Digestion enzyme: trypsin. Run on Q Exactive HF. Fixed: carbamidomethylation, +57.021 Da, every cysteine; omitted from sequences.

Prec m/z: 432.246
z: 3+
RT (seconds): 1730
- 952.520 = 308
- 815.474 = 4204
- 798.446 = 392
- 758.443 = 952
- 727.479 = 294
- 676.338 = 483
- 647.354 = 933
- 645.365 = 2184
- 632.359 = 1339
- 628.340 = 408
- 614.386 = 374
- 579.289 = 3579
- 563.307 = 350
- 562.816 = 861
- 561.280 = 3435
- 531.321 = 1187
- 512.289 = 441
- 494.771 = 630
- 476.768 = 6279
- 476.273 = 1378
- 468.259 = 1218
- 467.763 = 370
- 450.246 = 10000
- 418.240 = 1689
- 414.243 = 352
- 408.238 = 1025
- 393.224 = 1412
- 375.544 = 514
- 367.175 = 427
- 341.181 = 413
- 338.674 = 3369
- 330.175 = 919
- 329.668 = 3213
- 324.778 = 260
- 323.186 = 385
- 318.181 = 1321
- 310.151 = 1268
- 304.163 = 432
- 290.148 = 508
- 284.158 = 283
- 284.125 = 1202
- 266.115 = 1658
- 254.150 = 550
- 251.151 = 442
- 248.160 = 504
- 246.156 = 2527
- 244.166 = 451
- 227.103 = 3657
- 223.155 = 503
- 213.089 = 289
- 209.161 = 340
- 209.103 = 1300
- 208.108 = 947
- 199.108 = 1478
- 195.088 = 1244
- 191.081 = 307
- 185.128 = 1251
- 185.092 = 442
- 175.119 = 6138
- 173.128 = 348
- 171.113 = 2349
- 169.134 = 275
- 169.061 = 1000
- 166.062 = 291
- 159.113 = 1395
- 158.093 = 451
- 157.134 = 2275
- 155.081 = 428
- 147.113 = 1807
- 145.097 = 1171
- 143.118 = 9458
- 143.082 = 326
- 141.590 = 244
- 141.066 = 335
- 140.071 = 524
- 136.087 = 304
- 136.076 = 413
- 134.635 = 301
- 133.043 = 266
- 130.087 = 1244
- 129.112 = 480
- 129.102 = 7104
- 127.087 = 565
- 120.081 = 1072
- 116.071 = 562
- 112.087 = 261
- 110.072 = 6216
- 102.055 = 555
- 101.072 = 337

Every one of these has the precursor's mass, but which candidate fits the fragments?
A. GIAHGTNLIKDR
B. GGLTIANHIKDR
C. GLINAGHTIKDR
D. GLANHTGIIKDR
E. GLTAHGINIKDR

E, that is, GLTAHGINIKDR.

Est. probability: 99%
Annotated peaks:
- 143.118: a2
- 476.768: y8++
- 110.072: immonium H
- 175.119: y1
- 815.474: y7
- 171.113: b2
- 645.365: y5
- 418.240: y3
- 632.359: b7-H2O
- 310.151: int. TAH
- 468.259: y8-NH3++
- 531.321: y4
- 408.238: y7++
- 758.443: y6
- 562.816: y10++
- 254.150: b3-H2O
- 375.544: y10+++
- 290.148: y2
- 129.112: immonium R
- 244.166: a3
- 158.093: y1-NH3
- 512.289: y9++
- 628.340: y5-NH3
- 798.446: y7-NH3
- 323.186: y5++
- 467.763: y8-H2O++
- 952.520: y8
- 112.087: immonium R-NH3